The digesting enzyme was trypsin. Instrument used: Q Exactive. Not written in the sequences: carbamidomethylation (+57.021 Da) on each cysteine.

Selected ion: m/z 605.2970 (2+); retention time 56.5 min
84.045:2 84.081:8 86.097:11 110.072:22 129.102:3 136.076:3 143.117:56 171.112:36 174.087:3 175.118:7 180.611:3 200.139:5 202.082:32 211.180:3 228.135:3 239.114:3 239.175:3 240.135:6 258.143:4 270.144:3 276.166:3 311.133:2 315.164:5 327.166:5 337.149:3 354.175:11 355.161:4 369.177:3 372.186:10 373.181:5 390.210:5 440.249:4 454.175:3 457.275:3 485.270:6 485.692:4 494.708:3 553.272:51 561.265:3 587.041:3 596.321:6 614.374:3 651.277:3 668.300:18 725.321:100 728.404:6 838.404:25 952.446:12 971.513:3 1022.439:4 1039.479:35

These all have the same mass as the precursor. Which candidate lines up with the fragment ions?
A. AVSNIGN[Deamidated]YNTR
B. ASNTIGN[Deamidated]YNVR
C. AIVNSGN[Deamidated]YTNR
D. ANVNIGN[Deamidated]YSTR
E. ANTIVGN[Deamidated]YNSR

Answer: A

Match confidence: near certain, 99%
Fragment matches: 725.321 -> y6+, 143.117 -> a2+, 553.272 -> y4+, 171.112 -> b2+, 1039.479 -> y9+, 202.082 -> internal SN, 838.404 -> y7+, 668.300 -> y5+, 952.446 -> y8+, 354.175 -> b4-H2O+, 86.097 -> immonium L/I, 372.186 -> b4+, 175.118 -> y1+, 240.135 -> b3-H2O+, 485.270 -> b5+, 200.139 -> internal NI-CO, 373.181 -> y3-NH3+, 390.210 -> y3+, 315.164 -> internal SNI, 258.143 -> b3+, 355.161 -> b4-NH3+, 228.135 -> internal NI, 174.087 -> internal SN-CO, 651.277 -> y5-NH3+, 457.275 -> a5+, 136.076 -> immonium Y, 561.265 -> y10-NH3++, 276.166 -> y2+